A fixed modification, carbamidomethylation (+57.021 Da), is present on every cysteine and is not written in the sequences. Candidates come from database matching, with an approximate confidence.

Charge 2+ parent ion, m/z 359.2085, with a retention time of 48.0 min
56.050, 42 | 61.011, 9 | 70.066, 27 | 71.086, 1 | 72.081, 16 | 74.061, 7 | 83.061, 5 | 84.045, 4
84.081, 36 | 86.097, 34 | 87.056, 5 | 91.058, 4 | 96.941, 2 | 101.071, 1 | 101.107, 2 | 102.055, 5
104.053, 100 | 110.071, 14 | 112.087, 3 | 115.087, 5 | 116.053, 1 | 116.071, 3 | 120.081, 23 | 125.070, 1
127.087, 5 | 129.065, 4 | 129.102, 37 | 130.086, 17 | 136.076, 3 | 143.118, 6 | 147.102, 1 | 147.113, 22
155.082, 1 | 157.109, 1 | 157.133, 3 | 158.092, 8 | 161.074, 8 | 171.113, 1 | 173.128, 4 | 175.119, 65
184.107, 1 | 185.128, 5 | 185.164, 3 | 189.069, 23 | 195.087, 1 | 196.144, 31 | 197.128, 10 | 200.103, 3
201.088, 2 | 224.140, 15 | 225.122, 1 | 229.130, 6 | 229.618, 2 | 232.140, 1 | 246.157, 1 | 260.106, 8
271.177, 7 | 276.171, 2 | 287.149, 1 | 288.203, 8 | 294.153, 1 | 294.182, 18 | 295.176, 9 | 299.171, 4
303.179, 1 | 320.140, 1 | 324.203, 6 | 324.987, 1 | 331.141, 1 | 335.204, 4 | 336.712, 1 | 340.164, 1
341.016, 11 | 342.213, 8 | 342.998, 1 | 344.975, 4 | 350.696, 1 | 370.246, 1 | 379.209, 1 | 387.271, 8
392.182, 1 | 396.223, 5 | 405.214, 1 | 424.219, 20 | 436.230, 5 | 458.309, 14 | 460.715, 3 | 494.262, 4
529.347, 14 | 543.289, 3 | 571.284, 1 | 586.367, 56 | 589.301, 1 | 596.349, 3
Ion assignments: 175.119 y1, 288.203 y2, 387.271 y3, 458.309 y4, 529.347 y5, 586.367 y6, 189.069 b2, 260.106 b3, 331.141 b4, 157.109 y1-H2O, 158.092 y1-NH3, 271.177 y2-NH3, 370.246 y3-NH3, 161.074 a2, 350.696 p-NH3++, 101.071 internal-GA-CO, 129.065 internal-GA, 143.118 internal-AV-CO, 171.113 internal-AV, 200.103 internal-GAA, 299.171 internal-GAAV, 72.081 immonium V, 86.097 immonium L/I, 104.053 immonium M, 112.087 immonium R-NH3
Best match: MGAAVLR
Est. probability: 99%
Mods: none; Elemental formula: C30H56N10O8S; Calculated monoisotopic mass: 716.4003 Da; Mass error: +2.9 ppm; Intensity explained: 45%; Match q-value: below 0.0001; Protein match: Phosphoenolpyruvate carboxykinase [GTP] (Pepck1, P20007); Location: 202-208; Organism: Drosophila melanogaster; Residues whose order the peaks leave open: none

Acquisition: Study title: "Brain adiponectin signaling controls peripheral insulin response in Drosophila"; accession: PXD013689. The analysed material came from Drosophila melanogaster. Conditions of this sample: material: whole larvae lysate; extract: anti-Myc immunoprecipitation. The proteins were cleaved with trypsin. Measurements were performed with Q Exactive as the instrument.